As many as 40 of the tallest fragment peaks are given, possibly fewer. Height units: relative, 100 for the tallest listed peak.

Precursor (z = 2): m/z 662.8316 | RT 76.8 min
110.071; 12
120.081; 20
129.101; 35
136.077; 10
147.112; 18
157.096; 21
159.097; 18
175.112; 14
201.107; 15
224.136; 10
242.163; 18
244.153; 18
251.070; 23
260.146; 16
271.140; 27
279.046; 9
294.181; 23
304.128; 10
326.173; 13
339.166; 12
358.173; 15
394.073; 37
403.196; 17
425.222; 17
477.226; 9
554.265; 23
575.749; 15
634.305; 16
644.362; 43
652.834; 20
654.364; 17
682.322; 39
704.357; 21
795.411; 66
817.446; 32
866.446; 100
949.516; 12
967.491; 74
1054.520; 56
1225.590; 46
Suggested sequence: VGNSTAIQEMFK
Reliability: 0.99
PTMs: none; Theoretical neutral mass: 1323.6493 Da; Bond coverage: 11 of 11; Cleavage: one end was not made by the enzyme
Peak identities:
110.071; 12 none
120.081; 20 imm F
129.101; 35 a2
136.077; 10 none
147.112; 18 y1
157.096; 21 b2
159.097; 18 none
175.112; 14 none
201.107; 15 none
224.136; 10 none
242.163; 18 none
244.153; 18 none
251.070; 23 none
260.146; 16 none
271.140; 27 b3
279.046; 9 none
294.181; 23 y2
304.128; 10 none
326.173; 13 none
339.166; 12 none
358.173; 15 b4
394.073; 37 none
403.196; 17 none
425.222; 17 y3
477.226; 9 none
554.265; 23 y4
575.749; 15 none
634.305; 16 none
644.362; 43 none
652.834; 20 none
654.364; 17 none
682.322; 39 y5
704.357; 21 none
795.411; 66 y6
817.446; 32 none
866.446; 100 y7
949.516; 12 none
967.491; 74 y8
1054.520; 56 y9
1225.590; 46 y11

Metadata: Protease: trypsin. The peptides were measured on LTQ Orbitrap Elite.